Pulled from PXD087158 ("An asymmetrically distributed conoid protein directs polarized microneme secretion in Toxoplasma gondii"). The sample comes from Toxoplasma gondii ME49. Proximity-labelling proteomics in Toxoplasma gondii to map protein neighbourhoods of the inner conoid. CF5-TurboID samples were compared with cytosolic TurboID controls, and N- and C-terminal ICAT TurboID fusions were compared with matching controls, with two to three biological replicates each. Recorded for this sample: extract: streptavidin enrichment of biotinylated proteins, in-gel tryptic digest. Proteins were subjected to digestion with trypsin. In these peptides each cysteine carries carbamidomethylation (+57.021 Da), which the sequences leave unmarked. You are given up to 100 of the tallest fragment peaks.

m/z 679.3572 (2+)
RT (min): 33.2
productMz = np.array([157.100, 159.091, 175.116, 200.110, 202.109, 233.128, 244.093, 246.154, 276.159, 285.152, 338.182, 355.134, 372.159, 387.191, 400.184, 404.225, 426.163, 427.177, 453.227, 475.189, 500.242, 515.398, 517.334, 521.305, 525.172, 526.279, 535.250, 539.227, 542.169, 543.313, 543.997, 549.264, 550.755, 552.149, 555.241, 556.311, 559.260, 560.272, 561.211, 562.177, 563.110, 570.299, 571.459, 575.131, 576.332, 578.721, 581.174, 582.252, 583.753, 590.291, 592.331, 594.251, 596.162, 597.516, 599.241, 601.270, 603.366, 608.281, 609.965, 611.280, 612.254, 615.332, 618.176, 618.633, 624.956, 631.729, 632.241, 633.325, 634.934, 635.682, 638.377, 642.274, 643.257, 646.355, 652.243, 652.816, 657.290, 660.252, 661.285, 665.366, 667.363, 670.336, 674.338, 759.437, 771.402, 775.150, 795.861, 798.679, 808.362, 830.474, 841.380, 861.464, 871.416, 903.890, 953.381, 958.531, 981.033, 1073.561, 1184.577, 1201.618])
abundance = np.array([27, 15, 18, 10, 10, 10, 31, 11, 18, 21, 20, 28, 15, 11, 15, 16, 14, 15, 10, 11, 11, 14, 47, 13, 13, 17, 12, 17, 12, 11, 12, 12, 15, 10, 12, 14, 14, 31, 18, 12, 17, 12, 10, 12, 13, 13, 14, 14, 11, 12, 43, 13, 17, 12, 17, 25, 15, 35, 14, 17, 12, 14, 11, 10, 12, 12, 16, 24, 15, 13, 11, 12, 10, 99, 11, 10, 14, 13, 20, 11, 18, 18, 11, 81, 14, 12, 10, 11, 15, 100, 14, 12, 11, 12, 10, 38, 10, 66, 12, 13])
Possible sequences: {"GVQDQAIELQTR": "99%"}
PTMs: none
Calculated monoisotopic mass: 1356.6997 Da
Bonds covered: 7 of 11
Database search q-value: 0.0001
Protein: Uncharacterized protein (TGME49_254570, S8GSZ6)
Location: 152-163
Protein's organism: Toxoplasma gondii
Precursor neutral mass: 1356.700 Da
Matched peaks: b(2) at 157.100, b(3) at 285.152, b(4) at 400.184, y(3) at 404.225, b(6)-NH3 at 582.252, y(5) at 646.355, y(6) at 759.437, y(7) at 830.474, y(8) at 958.531, y(9) at 1073.561, y(10) at 1201.618